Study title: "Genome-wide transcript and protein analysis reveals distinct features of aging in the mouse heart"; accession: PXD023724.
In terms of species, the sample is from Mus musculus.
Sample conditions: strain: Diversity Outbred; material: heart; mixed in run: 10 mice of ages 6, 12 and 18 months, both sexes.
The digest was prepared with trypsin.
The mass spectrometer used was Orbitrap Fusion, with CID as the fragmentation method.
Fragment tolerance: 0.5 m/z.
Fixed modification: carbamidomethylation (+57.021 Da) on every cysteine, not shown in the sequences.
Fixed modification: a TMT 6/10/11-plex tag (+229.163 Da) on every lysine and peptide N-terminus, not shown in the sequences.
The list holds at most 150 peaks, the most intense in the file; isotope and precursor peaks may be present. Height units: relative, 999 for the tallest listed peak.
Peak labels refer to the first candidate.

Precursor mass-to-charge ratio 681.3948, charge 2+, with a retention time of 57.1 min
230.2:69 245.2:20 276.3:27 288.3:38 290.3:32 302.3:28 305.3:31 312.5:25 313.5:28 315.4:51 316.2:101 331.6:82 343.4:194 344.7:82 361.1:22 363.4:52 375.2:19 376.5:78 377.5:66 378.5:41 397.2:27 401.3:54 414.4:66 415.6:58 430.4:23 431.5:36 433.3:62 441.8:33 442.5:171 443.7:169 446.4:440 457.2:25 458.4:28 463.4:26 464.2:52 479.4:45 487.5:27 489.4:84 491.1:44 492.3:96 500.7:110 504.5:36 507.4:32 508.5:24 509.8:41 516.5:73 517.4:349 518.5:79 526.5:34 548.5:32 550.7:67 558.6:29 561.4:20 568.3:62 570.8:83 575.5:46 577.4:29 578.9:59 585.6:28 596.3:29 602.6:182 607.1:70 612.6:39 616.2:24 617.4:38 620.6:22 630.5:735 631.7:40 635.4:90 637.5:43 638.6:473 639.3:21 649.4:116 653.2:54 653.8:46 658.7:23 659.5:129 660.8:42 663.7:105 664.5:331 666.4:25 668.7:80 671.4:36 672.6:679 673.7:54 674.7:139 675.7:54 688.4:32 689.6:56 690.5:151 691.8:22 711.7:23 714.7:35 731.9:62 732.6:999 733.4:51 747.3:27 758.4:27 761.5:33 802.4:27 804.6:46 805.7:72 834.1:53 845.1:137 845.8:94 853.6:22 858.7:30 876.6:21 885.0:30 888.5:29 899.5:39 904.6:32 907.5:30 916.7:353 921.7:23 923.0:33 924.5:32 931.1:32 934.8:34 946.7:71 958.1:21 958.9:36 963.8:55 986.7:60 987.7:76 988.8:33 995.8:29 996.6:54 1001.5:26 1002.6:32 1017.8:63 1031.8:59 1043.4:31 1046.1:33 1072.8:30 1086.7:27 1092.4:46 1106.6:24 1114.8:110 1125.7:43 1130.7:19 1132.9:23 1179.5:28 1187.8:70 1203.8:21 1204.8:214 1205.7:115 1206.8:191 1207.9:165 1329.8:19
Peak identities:
- 446.4: b2
- 489.4: a3
- 504.5: y2
- 517.4: b3
- 518.5: b3+i
- 630.5: b4
- 635.4: y3
- 672.6: prec-H2O^2
- 732.6: y4
- 733.4: y4+i
- 916.7: y6
- 986.7: b7
Best match: TDALPMQK
Reliability: 99%
Also possible: none in contention
Mods: only the fixed ones
Explained intensity: 33%
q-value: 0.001
Organism: Mus musculus
Residues whose order the peaks leave open: T1-D2